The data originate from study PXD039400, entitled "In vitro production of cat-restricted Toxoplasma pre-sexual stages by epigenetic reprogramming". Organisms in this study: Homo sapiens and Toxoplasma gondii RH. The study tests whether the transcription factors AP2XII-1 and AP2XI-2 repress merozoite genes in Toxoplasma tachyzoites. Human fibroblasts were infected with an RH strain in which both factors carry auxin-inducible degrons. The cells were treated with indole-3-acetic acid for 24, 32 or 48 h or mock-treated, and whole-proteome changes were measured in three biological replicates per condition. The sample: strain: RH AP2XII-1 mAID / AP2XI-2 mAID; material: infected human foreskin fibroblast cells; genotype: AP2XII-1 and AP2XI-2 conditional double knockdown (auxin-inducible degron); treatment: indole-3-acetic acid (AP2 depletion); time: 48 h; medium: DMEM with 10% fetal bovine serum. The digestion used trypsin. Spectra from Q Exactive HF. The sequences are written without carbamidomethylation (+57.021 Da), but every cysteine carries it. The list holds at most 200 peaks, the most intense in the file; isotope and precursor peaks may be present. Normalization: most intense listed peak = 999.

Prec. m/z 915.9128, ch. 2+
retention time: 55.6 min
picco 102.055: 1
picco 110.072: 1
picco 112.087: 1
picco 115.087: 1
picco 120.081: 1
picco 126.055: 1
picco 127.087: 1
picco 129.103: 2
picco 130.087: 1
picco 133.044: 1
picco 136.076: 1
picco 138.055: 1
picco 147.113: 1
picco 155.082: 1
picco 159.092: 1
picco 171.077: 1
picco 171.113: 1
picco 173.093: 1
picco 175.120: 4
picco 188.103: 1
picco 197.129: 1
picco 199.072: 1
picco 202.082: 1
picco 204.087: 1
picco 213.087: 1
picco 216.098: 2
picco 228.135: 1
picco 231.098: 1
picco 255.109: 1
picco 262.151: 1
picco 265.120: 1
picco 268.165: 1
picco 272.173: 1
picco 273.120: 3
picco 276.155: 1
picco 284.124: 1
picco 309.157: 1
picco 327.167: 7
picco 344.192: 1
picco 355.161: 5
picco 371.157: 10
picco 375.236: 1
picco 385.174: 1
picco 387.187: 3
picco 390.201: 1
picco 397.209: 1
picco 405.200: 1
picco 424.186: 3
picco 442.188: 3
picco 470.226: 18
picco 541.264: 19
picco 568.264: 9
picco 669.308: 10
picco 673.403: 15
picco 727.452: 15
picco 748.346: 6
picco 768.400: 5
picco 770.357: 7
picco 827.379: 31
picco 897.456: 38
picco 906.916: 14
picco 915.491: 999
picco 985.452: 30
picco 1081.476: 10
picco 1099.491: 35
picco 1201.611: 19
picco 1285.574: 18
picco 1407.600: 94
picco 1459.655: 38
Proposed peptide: QSGVSSWNSAGTTYEEK - almost certain
Modified residues: none | Molecular formula: C77H115N21O31 | Theoretical neutral mass: 1829.8068 Da | Backbone bonds with an ion: 13 of 16 | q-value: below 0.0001 | From protein: peptidylprolyl isomerase (BN1205_099250, B6K996) | Position in protein: 372-388 | Species: Toxoplasma gondii
Explained peaks: 147.11 [y1], 276.16 [y2], 405.20 [y3], 568.26 [y4], 669.31 [y5], 770.36 [y6], 827.38 [y7], 985.45 [y9], 1099.49 [y10], 1285.57 [y11], 1459.66 [y13], 216.10 [b2], 273.12 [b3], 129.10 [y1-H2O], 130.09 [y1-NH3], 387.19 [y3-H2O], 1081.48 [y10-H2O], 199.07 [b2-NH3], 255.11 [b3-H2O], 355.16 [b4-NH3], 442.19 [b5-NH3], 188.10 [a2], 906.92 [parent-H2O++], 202.08 [internal-NS], 265.12 [internal-TY], 102.06 [Imm-E], 136.08 [Imm-Y], 159.09 [Imm-W]